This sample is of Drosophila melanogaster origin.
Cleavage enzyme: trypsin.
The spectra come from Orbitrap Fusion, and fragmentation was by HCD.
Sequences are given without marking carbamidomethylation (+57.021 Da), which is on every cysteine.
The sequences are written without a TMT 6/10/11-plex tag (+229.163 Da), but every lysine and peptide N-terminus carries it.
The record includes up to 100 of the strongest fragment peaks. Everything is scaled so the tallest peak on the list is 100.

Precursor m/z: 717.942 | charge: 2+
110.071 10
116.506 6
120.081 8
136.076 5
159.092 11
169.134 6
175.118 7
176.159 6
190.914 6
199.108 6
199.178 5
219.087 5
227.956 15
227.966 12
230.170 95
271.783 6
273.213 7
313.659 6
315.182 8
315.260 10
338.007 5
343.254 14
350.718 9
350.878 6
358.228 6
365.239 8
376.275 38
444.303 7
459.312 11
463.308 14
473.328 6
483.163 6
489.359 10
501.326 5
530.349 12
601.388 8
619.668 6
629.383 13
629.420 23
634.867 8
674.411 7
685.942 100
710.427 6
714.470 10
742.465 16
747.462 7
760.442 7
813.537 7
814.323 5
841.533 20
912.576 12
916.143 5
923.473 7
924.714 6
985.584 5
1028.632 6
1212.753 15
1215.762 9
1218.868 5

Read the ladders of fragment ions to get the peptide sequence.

The neutral mass of the precursor (m/z 717.942, 2+) is 1433.869 Da.

b series, N-terminal residue first, counted from a proton (1.007):
b1 343.254: +342.247 = L/I with the terminal +229.16
b2 444.303: +101.049 = T
b3 501.326: +57.023 = G
b4 629.383: +128.057 = Q
b5 742.465: +113.082 = L/I
b6 841.533: +99.068 = V
b7 912.576: +71.043 = A
Gap from the last b ion to MH+ - H2O: 504.29 = a gap (could be K(+229.16) + M(+15.99), in either order)

Together the steps give LTGQLVA[504.29 Da], with each open stretch written as its mass. Any L could be I.

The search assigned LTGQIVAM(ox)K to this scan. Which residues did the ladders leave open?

504.29 Da is M(ox)K(tmt), whose residues add up to 504.293.
Whole peptide: calculated 1433.868 Da, measured 1433.869.

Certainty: firm
What each peak is:
y1: 376.275
b1: 343.254
b2: 444.303
b3: 501.326
b4: 629.383
b5: 742.465
b6: 841.533
b7: 912.576
y2-CH4SO: 459.312
y3-CH4SO: 530.349
y4-CH4SO: 629.420
y8-CH4SO: 1028.632
a1: 315.260
a3: 473.328
a4: 601.388
a5: 714.470
a6: 813.537
precursor-CH4SO²⁺: 685.942
cleaved tag: 230.170